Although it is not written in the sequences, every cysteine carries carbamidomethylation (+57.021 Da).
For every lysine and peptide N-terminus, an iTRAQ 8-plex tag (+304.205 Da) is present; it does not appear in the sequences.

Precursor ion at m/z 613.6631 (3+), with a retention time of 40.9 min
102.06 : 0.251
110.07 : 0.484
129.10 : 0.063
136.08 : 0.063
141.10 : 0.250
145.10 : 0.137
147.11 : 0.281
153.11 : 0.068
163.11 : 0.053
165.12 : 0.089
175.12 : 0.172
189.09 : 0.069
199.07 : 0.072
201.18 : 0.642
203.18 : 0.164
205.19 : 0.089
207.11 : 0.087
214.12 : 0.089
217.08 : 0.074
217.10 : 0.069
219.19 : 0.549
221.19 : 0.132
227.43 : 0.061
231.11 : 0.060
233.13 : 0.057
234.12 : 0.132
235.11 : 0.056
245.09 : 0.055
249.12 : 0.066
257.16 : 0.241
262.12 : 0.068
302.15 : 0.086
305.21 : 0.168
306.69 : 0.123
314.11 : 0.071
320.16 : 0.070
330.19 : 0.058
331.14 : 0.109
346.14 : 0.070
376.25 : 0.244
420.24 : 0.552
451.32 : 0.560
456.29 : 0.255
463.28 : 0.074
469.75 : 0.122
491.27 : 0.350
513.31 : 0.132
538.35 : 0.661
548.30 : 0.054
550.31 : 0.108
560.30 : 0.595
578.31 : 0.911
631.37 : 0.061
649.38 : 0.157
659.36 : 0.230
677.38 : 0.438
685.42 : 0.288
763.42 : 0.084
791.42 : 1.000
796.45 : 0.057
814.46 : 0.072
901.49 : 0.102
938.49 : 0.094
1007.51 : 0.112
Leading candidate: DASVNFSEFSK
Confidence: high
Modifications: only the fixed ones | Chemical formula: C68[13C]14H127N19[15N]2O26 | Calculated monoisotopic mass: 1837.9672 Da | Precursor mass error: +0.2 ppm | Share of listed intensity explained: 59% | Bond coverage: 10 of 10 | Precursor neutral mass: 1837.967 Da | Order taken from the database: none
Fragment matches: 791.42 -> b5, 578.31 -> b3, 538.35 -> y2, 560.30 -> b3-H2O, 451.32 -> y1, 420.24 -> b1, 677.38 -> b4, 491.27 -> b2, 685.42 -> y3, 102.06 -> immonium E, 659.36 -> b4-H2O, 305.21 -> cleaved tag, 649.38 -> a4, 234.12 -> internal NF-CO, 1007.51 -> b7-H2O, 550.31 -> a3, 901.49 -> y5, 938.49 -> b6, 214.12 -> internal VN, 207.11 -> internal FS-CO, 763.42 -> a5, 463.28 -> a2, 217.08 -> internal SE, 199.07 -> internal SE-H2O, 814.46 -> y4, 189.09 -> internal SE-CO, 262.12 -> internal NF, 796.45 -> y4-H2O, 235.11 -> internal FS

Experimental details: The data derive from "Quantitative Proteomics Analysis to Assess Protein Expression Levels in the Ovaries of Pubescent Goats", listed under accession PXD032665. Species: Capra hircus. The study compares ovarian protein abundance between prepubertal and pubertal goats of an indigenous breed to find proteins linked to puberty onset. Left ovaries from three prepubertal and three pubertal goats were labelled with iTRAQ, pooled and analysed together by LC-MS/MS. Sample conditions: strain: Anhui white goat; material: ovary; itraq mix: prepubertal and pubertal ovaries. Digested with trypsin. Mass spectrometer: Q Exactive HF.